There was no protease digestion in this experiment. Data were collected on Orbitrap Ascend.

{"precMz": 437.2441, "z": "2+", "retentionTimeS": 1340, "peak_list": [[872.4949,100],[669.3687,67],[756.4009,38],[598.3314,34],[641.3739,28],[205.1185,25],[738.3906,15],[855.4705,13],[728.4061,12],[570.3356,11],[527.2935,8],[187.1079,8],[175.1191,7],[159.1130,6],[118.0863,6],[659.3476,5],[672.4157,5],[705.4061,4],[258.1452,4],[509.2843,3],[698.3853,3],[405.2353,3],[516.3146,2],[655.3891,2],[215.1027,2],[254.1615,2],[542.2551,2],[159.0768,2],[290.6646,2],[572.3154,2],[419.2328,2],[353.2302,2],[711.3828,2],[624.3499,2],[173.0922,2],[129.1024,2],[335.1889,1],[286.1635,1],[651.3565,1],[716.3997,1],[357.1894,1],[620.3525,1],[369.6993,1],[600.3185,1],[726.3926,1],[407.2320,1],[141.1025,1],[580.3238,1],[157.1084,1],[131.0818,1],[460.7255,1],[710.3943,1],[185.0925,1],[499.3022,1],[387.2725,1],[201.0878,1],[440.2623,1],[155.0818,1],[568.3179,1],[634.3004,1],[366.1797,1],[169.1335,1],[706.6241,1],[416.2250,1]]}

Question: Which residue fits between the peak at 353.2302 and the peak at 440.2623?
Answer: Observed difference: 87.0321. Matching residue: serine (S). Residue mass: 87.0320.

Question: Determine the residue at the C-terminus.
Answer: V, valine.

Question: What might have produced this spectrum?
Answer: RPVSSAASV
How sure: confident

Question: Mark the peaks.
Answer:
118.0863  y1
131.0818  internal SA-CO
159.0768  internal SA
187.1079  y2-H2O
205.1185  y2
254.1615  b2
258.1452  y3-H2O
290.6646  b6-H2O^2+
335.1889  b7^2+
353.2302  b3
369.6993  b8-H2O^2+
440.2623  b4
499.3022  a5
509.2843  b5-H2O
527.2935  b5
570.3356  a6
580.3238  b6-H2O
598.3314  b6
641.3739  a7
651.3565  b7-H2O
669.3687  b7
728.4061  a8
738.3906  b8-H2O
756.4009  b8

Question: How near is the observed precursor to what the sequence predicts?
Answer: The m/z should be 437.2431 in theory, so the error is +2.4 ppm.

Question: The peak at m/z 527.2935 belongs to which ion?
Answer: mz=527.2935; ion=b5; description=the first 5 residues (RPVSS), charge 1+